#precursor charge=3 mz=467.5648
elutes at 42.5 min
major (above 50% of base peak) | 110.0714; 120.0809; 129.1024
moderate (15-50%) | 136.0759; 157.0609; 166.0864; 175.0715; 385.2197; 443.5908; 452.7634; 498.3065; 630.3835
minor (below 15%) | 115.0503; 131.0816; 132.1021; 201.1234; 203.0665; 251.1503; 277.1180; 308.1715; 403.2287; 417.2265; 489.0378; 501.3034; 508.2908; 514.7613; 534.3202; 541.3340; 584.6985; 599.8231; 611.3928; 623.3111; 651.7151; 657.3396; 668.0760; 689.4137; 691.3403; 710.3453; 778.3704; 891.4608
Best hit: SDGLHLSPKGNEF 99%
Modified residues: none; Chemical formula: C61H93N17O21; Bonds covered: 7 of 12; From protein: Isoamyl acetate-hydrolyzing esterase 1 homolog (IAH1, Q2TAA2); Precursor neutral mass: 1399.673 Da
Peaks accounted for: 120.0809 -> immonium F; 110.0714 -> immonium H; 166.0864 -> y1; 175.0715 -> a2; 691.3403 -> y6; 203.0665 -> b2; 778.3704 -> y7; 308.1715 -> internal GLH; 623.3111 -> b6; 514.7613 -> y9++; 657.3396 -> y12++; 710.3453 -> b7; 599.8231 -> y11++; 891.4608 -> y8; 277.1180 -> y2-H2O

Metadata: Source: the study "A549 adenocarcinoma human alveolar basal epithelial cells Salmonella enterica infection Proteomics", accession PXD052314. Species listed for the study: Escherichia coli and Homo sapiens. The experiment did not involve protease digestion of the sample. The instrument was Orbitrap Exploris 480, and the fragmentation method was HCD.